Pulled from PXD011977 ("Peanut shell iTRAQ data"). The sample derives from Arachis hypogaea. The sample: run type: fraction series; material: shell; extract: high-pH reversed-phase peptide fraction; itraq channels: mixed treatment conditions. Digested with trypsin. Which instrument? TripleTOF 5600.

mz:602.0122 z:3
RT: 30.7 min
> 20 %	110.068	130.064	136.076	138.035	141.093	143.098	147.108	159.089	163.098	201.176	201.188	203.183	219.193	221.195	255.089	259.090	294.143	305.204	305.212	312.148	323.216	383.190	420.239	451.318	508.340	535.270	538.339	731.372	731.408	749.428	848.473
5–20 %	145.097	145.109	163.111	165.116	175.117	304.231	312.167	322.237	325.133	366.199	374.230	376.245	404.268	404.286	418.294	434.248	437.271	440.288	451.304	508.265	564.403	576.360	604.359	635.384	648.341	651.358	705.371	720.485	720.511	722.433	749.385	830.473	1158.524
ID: [+304.2054]-DDLTVYAALSK[+304.2054] (0.99)
Elemental formula: C67[13C]14H134N18[15N]2O25
Calculated mass: 1803.0239 Da
Error: -5.1 ppm
Share of listed intensity explained: 26%
Cleavages seen: 6 of 10
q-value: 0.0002
Order not fixed by the main ion series: Y6-S10
Peaks accounted for: {"451.318": "y1", "635.384": "y9 2+", "420.239": "b1", "535.270": "b2", "648.341": "b3", "749.385": "b4", "848.473": "b5", "830.473": "b5-H2O", "136.076": "Imm-Y", "305.212": "cleaved tag"}